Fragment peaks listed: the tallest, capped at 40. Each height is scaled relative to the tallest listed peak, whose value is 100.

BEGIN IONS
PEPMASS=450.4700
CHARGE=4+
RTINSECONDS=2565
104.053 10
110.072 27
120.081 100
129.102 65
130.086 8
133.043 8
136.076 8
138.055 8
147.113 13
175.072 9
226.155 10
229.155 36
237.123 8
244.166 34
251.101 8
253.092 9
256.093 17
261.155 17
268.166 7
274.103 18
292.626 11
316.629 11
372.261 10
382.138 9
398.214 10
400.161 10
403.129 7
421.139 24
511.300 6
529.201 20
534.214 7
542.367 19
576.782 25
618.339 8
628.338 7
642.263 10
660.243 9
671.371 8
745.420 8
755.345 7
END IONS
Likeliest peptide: DSAM(ox)LLSGC(cam)SHLLHNK
Match confidence: firm
Modified residues: oxidation on M4 and carbamidomethylation on C9
Molecular formula: C74H123N23O25S2
Calculated mass: 1797.8502 Da
Bond coverage: 7 of 15
Taxon: Homo sapiens
Residues the ladder does not order: D1-A3, S7-L12
Explained peaks:
  129.102 y1-H2O
  110.072 imm(H)
  576.782 y10++
  421.139 b4
  274.103 b3
  256.093 b3-H2O
  261.155 y2
  147.113 y1
  104.053 imm(M)
  398.214 y3
  175.072 a2
  130.086 y1-NH3
  133.043 imm(C(cam))
  403.129 b4-H2O
  511.300 y4
Looks chimeric with: FDHEMFGLKPK [z=3] - y2 244.166, y3 372.261, b3 400.161, b4 529.201, y5 542.367, b5 660.243

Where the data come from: The sample analysed here came from Homo sapiens. Recorded for this sample: material: liver tissue; method: LC-MS/MS, Q Exactive HF. The proteins were cleaved with trypsin. Ions fragmented via HCD.